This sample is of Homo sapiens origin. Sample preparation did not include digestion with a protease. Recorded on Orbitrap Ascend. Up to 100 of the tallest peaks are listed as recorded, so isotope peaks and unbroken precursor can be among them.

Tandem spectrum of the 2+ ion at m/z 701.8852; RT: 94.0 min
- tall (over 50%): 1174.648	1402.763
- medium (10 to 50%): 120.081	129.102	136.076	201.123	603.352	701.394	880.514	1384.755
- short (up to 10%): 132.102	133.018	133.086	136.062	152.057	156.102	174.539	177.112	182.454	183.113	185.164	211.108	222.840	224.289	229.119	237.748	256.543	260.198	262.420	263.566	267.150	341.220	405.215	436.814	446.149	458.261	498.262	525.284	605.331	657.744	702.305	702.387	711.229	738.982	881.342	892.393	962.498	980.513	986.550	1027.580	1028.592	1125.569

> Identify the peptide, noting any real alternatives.
EVFFSEKIYKL
Posterior probability: 99%

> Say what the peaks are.
y1: 132.102
y2: 260.198
y7: 880.514
y8: 1027.580
y9: 1174.648
b2: 229.119
b8: 980.513
b2-18: 211.108
b8-18: 962.498
b9-18: 1125.569
a2: 201.123
precursor: 1402.763
int. SEKI: 458.261
imm F: 120.081
imm Y: 136.076
y8 isotope: 1028.592

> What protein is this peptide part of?
Proteasome subunit alpha type-4 (PSMA4, P25789), residues 58 to 68.

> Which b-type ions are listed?
b2 and b8.

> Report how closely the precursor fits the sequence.
The calculated m/z is 701.8845, so the error is +1.0 ppm.

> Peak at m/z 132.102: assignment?
m/z 132.102 is assigned as y1, that is, the last residue (L), charge 1+.